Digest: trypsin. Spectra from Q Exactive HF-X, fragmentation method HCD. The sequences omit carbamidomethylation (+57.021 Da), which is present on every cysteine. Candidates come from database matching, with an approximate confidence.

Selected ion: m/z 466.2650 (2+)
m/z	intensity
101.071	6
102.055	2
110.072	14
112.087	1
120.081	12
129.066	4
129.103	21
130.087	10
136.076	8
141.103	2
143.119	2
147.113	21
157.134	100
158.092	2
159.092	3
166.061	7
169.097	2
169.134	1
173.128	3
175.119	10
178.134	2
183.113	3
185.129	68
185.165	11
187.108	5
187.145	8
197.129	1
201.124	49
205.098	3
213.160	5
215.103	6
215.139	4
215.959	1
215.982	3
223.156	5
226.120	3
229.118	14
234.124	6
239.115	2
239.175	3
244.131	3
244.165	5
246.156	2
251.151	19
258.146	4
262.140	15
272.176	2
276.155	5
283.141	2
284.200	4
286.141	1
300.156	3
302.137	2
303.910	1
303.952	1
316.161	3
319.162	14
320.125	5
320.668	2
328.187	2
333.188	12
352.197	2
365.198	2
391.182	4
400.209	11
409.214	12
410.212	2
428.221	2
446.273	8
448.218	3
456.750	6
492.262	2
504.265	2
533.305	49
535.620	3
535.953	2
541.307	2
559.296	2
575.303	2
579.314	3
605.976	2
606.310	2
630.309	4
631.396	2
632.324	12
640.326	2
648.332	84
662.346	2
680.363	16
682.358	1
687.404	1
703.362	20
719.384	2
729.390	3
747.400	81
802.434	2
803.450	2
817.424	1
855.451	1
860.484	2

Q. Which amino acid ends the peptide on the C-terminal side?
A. Arginine, R.

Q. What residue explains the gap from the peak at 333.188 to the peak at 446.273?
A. Here the gap is 113.085, a match for leucine or isoleucine (L/I) with its residue mass of 113.084.

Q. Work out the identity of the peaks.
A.
y_1 +R 175.119
y_2 +A 246.156
y_3 +S 333.188
y_4 +L 446.273
y_5 +S 533.305
y_6 +D 648.332
y_7 +V 747.400
y_8 +L 860.484
b_2 +AL 185.129
b_3 +V 284.200
y_1-NH3 158.092
y_3-NH3 316.161
y_7-H2O 729.390
y_7-H2O^2 365.198
a_2 157.134
internal SL-CO 173.128
internal SL-H2O 183.113
internal LV-CO 185.165
internal VD-CO 187.108
internal SL 201.124
internal LV 213.160
internal VD 215.103
internal VDS 302.137
internal LVD 328.187
R-NH3 immonium 112.087

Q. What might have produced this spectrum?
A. ALVDSLSAR, high

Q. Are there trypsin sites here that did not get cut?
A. Zero.

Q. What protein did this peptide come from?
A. Nicotinate phosphoribosyltransferase (Naprt, Q8CC86), residues 527 to 535.

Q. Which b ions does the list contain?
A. b2 and b3.

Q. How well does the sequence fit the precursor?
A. The theoretical value, m/z 466.2640, yields a relative error of +2.1 ppm.